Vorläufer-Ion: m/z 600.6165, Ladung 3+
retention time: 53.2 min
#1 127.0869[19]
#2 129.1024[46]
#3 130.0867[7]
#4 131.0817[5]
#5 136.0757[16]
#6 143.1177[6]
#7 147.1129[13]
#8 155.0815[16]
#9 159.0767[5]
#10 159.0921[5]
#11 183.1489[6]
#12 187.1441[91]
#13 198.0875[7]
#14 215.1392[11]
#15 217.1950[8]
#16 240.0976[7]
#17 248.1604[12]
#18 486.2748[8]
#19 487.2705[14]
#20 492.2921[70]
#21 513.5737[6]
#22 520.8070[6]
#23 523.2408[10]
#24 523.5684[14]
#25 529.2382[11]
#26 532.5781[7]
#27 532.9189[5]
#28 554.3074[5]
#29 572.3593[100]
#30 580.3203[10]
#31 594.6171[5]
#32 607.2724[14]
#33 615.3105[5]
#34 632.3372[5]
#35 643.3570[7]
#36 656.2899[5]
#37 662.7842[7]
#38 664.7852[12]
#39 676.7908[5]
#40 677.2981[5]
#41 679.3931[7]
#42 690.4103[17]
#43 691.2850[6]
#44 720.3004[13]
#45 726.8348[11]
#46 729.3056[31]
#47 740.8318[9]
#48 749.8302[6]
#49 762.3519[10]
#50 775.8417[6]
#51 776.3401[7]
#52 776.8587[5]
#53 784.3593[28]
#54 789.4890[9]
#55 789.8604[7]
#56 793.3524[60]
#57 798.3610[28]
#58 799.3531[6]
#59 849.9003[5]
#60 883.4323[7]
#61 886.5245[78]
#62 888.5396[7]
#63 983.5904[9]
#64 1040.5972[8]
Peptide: TLKEDSTQEAAVLNGVS and a calcium ion in place of two protons (+37.947 Da), position not fixed by the fragments
Certainty: 25%
Runners-up: something unlisted (75%)
Fragment matches: 187.14 a2+, 215.14 b2+, 529.24 y15+++, 594.62 p-H2O+++, 656.29 b12++, 784.36 y15-H2O++, 789.86 b15-NH3++, 793.35 y15++, 798.36 b15++, 849.90 y16++

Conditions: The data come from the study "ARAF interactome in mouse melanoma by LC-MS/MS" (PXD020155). In terms of species, the sample is from Mus musculus. Conditions of this sample: strain: NRAS-mutated mouse melanoma cells; material: cultured melanoma cells; medium: HAM F-12 with 10% fetal bovine serum; extract: anti-ARAF immunoprecipitation, on-bead tryptic digest. The protease used was trypsin. Mass spectrometer Q Exactive HF-X, fragmentation HCD.